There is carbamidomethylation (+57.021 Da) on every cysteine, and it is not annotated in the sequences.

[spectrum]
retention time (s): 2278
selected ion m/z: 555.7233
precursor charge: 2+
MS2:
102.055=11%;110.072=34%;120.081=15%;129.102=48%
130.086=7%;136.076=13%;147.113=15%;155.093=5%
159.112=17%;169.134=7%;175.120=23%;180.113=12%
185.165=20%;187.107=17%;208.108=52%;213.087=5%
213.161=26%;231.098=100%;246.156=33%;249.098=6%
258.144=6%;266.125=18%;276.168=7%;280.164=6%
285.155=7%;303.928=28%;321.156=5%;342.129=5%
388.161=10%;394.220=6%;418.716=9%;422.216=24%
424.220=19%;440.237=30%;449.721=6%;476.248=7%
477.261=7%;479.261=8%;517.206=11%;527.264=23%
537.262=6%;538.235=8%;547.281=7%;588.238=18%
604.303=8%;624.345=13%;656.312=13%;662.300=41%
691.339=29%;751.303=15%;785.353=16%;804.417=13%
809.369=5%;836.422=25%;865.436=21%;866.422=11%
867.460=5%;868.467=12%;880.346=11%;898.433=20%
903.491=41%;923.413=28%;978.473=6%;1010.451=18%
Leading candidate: SYHEAYEPD
Probability: 98%
Formula: C49H63N11O19; Matched intensity: 21%; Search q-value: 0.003; Protein: Tight junction protein 2 (Tjp2, Q9Z0U1); Position in protein: 225-233; Measured neutral mass: 1109.432 Da
Peak annotations:
mz,ion
231.098,y2
388.161,b3
517.206,b4
588.238,b5
751.303,b6
880.346,b7
213.087,y2-H2O
342.129,y3-H2O
102.055,immonium E
110.072,immonium H
136.076,immonium Y

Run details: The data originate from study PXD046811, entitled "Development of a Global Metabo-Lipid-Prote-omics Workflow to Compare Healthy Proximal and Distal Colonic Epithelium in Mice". Sample species: Mus musculus. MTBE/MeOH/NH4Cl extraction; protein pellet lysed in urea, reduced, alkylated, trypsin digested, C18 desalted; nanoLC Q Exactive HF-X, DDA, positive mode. enzyme=trypsin. Mass spectrometer: Q Exactive HF-X. Fragmentation method: HCD.